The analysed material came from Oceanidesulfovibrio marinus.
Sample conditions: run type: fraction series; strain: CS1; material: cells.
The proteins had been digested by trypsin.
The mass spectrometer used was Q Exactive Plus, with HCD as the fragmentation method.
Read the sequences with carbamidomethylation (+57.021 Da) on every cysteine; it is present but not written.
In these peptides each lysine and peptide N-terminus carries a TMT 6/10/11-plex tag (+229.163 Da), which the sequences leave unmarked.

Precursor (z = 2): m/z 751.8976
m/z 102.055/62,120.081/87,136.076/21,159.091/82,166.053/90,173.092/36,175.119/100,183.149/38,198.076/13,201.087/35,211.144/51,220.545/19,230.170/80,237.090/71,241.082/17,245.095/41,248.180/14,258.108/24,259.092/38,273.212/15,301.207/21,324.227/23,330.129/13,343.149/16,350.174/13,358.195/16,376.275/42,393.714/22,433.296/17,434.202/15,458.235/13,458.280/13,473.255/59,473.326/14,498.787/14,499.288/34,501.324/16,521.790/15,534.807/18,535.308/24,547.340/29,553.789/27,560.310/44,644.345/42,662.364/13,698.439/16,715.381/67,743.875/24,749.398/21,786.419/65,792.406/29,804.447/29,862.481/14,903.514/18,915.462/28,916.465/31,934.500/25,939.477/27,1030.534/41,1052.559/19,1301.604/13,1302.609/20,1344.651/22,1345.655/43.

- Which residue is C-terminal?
  Arginine, i.e. R.

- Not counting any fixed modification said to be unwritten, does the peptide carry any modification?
  No, none.

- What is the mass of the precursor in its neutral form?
  Taking the proton mass 1.00728 off the m/z and then multiplying by 2 gives 1501.781 Da.

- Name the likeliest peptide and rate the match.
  {"AGDTAFFIFER": 0.99}

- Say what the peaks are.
  102.055 = imm(E), 120.081 = imm(F), 175.119 = y(1), 230.170 = tag ion, 273.212 = a(1), 301.207 = b(1), 434.202 = y(3)-NH3, 473.255 = b(3), 792.406 = b(6), 939.477 = b(7), 1030.534 = y(8), 1052.559 = b(8)